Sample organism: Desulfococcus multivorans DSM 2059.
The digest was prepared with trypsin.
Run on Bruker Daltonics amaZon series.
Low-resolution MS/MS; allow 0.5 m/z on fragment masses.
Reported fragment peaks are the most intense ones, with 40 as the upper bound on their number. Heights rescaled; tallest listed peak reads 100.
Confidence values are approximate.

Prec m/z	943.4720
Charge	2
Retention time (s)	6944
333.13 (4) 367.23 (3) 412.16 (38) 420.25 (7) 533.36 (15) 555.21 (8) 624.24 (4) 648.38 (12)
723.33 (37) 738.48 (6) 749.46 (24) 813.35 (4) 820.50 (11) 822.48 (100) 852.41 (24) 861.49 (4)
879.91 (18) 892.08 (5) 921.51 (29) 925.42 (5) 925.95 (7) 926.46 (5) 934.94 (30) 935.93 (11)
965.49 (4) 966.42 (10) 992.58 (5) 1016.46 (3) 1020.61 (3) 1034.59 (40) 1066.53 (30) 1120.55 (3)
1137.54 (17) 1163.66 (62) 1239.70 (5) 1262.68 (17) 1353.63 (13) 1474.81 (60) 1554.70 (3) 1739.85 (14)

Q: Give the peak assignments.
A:
333.13,y3 +SVK
420.25,y4 +S
533.36,y5 +L
648.38,y6 +D
749.46,y7 +T
820.50,y8 +A
921.51,y9 +T
1034.59,y10 +L
1163.66,y11 +E
1262.68,y12 +V
1474.81,y14 +PD
879.91,y17 2+ +DPA
412.16,b5
624.24,b7 +PD
723.33,b8 +V
852.41,b9 +E
965.49,b10 +L
1066.53,b11 +T
1137.54,b12 +A
1353.63,b14 +TD
1739.85,b18
1016.46,y10-H2O
1120.55,b12-NH3

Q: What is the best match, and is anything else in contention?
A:
#1 AGDPAPDVELTATDLSSVK: firm, 99%

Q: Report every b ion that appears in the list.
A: b5, b7, b8, b9, b10, b11, b12, b14 and b18.

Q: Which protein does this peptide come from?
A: Thiol peroxidase (tpx, S7TY10), residues 24 to 42.

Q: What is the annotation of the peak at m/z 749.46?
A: m/z 749.46: y7, the last 7 residues (TDLSSVK), charge 1+.

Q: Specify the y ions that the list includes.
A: y3, y4, y5, y6, y7, y8, y9, y10, y11, y12, y14 and y17.